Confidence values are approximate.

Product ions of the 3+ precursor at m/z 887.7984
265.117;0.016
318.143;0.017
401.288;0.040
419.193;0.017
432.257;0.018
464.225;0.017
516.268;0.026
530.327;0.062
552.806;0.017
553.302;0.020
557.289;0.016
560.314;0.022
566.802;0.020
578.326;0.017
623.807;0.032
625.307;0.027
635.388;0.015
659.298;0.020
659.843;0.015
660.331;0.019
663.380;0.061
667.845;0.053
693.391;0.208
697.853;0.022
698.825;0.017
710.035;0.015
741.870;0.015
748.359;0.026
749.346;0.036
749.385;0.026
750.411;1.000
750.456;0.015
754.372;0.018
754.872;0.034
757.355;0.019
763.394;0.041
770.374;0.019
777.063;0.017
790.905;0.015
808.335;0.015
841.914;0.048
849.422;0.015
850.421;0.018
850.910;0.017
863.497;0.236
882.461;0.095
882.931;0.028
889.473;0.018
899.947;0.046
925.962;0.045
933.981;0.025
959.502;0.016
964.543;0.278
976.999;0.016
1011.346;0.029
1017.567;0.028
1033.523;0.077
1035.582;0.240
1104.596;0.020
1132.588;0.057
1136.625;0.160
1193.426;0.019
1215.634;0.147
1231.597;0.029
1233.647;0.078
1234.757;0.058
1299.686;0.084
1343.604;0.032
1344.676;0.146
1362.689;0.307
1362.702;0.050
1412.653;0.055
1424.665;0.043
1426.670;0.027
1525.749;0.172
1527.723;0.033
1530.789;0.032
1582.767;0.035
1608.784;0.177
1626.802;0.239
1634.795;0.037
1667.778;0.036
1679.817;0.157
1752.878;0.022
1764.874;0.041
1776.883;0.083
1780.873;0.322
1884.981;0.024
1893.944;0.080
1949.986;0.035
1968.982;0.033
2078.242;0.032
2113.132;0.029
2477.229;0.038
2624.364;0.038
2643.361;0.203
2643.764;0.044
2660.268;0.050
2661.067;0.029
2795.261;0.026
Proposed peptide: LAVELHPTGDVTEYTATIGYELLR, probability 99%
Modified residues: none | Calculated monoisotopic mass: 2660.3697 Da | Backbone bonds with an ion: 14 of 23 | Neutral mass: 2660.373 Da
Marked peaks: 401.29 -> y3, 530.33 -> y4, 693.39 -> y5, 750.41 -> y6, 863.50 -> y7, 432.26 -> y7 2+, 964.54 -> y8, 1035.58 -> y9, 1136.63 -> y10, 1299.69 -> y11, 2477.23 -> y22, 663.38 -> b6, 1033.52 -> b10, 1132.59 -> b11, 566.80 -> b11 2+, 1233.65 -> b12, 1362.69 -> b13, 1525.75 -> b14, 1626.80 -> b15, 849.42 -> b16 2+, 899.95 -> b17 2+, 1968.98 -> b19, 1017.57 -> y9-H2O, 1215.63 -> b12-H2O, 1344.68 -> b13-H2O, 754.37 -> b14-H2O 2+, 1608.78 -> b15-H2O, 1679.82 -> b16-H2O, 1780.87 -> b17-H2O, 1893.94 -> b18-H2O, 635.39 -> a6, 1104.60 -> a11, 265.12 -> YT internal

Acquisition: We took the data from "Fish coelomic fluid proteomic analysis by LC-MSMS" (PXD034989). Enzyme used for proteolysis: trypsin. Instrument: timsTOF Pro.